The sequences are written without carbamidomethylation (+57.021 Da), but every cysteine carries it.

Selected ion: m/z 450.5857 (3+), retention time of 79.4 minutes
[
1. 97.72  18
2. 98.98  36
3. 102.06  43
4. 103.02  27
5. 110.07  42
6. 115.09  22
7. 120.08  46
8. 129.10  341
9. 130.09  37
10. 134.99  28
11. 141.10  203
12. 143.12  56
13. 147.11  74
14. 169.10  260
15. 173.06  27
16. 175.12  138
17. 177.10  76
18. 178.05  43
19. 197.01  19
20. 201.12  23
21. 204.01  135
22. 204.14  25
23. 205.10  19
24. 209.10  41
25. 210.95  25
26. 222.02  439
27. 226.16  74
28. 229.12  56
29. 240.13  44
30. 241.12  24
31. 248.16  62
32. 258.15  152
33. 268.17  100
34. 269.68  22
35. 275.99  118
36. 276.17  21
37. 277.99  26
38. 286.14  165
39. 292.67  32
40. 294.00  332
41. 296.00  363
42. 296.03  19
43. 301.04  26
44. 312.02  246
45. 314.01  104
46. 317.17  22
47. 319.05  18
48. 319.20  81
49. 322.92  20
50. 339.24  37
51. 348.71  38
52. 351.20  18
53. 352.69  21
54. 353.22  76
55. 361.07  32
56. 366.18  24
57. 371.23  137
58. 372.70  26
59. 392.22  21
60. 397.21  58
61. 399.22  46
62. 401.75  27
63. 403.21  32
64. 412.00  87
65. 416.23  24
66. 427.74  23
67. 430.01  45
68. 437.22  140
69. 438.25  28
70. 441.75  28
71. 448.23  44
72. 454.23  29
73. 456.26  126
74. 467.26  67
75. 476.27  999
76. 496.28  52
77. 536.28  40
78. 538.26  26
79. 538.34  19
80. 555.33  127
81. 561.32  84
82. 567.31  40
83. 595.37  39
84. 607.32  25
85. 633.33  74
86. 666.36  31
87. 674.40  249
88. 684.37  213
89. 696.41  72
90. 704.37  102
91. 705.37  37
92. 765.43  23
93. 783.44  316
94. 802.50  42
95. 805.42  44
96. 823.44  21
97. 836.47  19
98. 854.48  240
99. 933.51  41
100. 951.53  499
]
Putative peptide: IN[Deamidated]GIPAVEVHATK [98%]
Precursor mass error: +0.2 ppm
Bonds covered: 11 of 12
Order not fixed by the main ion series: I1-N2
Annotated peaks: 102.06 imm. E; 110.07 imm. H; 129.10 y(1)-H2O; 130.09 y(1)-NH3; 141.10 internal-PA-CO; 147.11 y(1); 169.10 internal-PA; 173.06 internal-N[Deamidated]G; 201.12 a(2); 209.10 internal-HA; 229.12 b(2); 248.16 y(2); 258.15 a(3); 268.17 internal-GIP; 286.14 b(3); 319.20 y(3); 366.18 internal-EVH; 371.23 a(4); 392.22 y(7)++; 397.21 internal-PAVE; 399.22 b(4); 427.74 y(8)++; 438.25 y(4)-H2O; 456.26 y(4); 467.26 y(9)-H2O++; 476.27 y(9)++; 496.28 b(5); 555.33 y(5); 561.32 y(11)++; 567.31 b(6); 633.33 internal-PAVEVH; 666.36 y(6)-H2O; 684.37 y(6); 765.43 y(7)-H2O; 783.44 y(7); 836.47 y(8)-H2O; 854.48 y(8); 933.51 y(9)-H2O; 951.53 y(9)

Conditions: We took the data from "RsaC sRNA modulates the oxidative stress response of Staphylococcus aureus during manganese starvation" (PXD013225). The material is from Staphylococcus aureus. Sample details: material: cytoplasmic proteins; method: label-free nanoLC-MS/MS. The peptides come from proteins digested with trypsin.